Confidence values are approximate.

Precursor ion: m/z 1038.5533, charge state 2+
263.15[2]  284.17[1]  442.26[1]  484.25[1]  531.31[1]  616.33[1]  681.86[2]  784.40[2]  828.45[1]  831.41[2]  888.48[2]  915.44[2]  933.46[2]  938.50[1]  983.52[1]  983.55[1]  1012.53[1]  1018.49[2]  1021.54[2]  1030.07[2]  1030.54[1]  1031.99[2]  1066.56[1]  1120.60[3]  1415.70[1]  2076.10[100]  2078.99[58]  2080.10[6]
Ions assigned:
- 531.31: y4
- 983.55: y8
- 1120.60: y9
- 681.86: y12^2
- 938.50: y17^2
- 828.45: b9
- 442.26: y3-H2O
- 2076.10: prec
Match: VTTIEGLGGQHPVQQAWVR
How sure: probable
Next best: none in contention
Modifications: none | Theoretical neutral mass: 2075.0912 Da | Mass error: +0.4 ppm | Intensity explained: 55% | Backbone bonds with an ion: 6 of 18 | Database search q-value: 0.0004 | Protein: Aerobic-type carbon monoxide dehydrogenase, small subunit CoxS (CCNA_00022, A0A0H3C536) | Residues: 71-89 | Order not fixed by the main ion series: V1-T2, T3-L7, P12-Q15, A16-R19

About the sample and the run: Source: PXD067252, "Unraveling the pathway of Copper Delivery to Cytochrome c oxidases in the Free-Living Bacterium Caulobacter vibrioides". The analysed material came from Caulobacter vibrioides NA1000. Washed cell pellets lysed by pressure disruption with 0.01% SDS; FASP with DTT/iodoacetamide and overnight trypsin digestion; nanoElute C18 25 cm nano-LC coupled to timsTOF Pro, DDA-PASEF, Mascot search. Proteins were subjected to digestion with trypsin. MS used: timsTOF Pro.